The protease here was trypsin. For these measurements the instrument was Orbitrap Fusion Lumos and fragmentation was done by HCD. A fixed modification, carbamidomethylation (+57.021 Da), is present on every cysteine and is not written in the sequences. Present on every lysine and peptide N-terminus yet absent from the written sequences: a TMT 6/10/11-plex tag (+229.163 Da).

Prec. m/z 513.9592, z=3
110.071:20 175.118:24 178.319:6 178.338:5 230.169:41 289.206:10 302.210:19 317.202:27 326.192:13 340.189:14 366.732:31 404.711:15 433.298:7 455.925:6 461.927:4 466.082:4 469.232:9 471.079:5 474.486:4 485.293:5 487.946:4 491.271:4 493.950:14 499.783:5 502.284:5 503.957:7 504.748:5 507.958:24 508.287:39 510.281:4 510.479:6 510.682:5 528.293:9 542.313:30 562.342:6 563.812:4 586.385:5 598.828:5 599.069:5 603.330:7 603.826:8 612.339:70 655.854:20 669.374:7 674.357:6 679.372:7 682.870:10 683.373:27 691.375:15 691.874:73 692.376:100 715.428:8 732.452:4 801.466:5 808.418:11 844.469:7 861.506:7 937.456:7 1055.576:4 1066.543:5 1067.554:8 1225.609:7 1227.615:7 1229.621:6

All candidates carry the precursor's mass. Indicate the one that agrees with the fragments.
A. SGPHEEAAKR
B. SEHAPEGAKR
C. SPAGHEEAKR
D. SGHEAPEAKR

Answer: C
b and y ions matched: 8 for A, 8 for B, 21 for C and 12 for D.

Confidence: confident
Peaks accounted for: 175.118 [y(1)+]; 302.210 [y(3)++]; 732.452 [y(4)+]; 366.732 [y(4)++]; 861.506 [y(5)+]; 499.783 [y(6)++]; 1055.576 [y(7)+]; 528.293 [y(7)++]; 563.812 [y(8)++]; 612.339 [y(9)++]; 317.202 [b(1)+]; 485.293 [b(3)+]; 542.313 [b(4)+]; 679.372 [b(5)+]; 340.189 [b(5)++]; 808.418 [b(6)+]; 404.711 [b(6)++]; 937.456 [b(7)+]; 469.232 [b(7)++]; 504.748 [b(8)++]; 683.373 [b(9)++]; 586.385 [y(3)-NH3+]; 715.428 [y(4)-NH3+]; 844.469 [y(5)-NH3+]; 491.271 [y(6)-NH3++]; 603.330 [y(9)-H2O++]; 603.826 [y(9)-NH3++]; 289.206 [a(1)+]; 507.958 [p-H2O+++]; 508.287 [p-NH3+++]; 110.071 [Imm-H]; 230.169 [cleaved tag]